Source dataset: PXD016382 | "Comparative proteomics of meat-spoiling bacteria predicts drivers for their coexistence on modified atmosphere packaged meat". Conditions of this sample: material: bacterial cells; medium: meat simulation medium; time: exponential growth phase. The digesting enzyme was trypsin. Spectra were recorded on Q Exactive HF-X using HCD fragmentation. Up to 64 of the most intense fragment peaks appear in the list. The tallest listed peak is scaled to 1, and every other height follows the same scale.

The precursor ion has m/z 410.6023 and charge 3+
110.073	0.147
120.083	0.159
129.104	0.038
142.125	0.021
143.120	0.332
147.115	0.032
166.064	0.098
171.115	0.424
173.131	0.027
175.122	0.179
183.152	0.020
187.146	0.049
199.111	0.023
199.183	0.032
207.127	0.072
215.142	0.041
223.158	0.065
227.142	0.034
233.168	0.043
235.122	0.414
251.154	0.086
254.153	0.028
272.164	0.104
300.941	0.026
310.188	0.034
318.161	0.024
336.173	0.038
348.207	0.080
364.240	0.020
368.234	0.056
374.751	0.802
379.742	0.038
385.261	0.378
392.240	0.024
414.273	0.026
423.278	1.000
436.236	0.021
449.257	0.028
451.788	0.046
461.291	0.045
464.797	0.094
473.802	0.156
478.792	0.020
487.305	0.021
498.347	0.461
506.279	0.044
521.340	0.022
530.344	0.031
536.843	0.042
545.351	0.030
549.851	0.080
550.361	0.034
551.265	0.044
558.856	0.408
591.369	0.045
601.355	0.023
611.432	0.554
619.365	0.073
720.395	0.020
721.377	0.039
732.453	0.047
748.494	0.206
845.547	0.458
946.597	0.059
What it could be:
1. LGITPHIIPIR, very strong
PTMs: none | Calculated monoisotopic mass: 1228.7656 Da | Precursor error: +15.8 ppm | Protein: Peptidase T (pepT, A0A1D2LGF3) | Residues: 343-353 | Neutral mass: 1228.785 Da
Fragment annotation: Imm-H 110.073, a2 143.120, b2 171.115, y1 175.122, int. IT-CO 187.146, int. TP 199.111, int. PH-CO 207.127, int. IT 215.142, int. HI-CO 223.158, int. PH 235.122, int. HI 251.154, int. GIT-H2O 254.153, int. GIT 272.164, b6(2+) 310.188, int. TPH-H2O 318.161, int. TPH 336.173, int. PHI 348.207, int. HII 364.240, y3-NH3 368.234, y6(2+) 374.751, y3 385.261, y7(2+) 423.278, int. ITPH 449.257, int. PHII 461.291, y8-H2O(2+) 464.797, y8(2+) 473.802, y4 498.347, y9-H2O(2+) 521.340, y9(2+) 530.344, y10-H2O(2+) 549.851, y10(2+) 558.856, a6 591.369, b6-H2O 601.355, y5 611.432, b6 619.365, b7 732.453, y6 748.494, y7 845.547, y8 946.597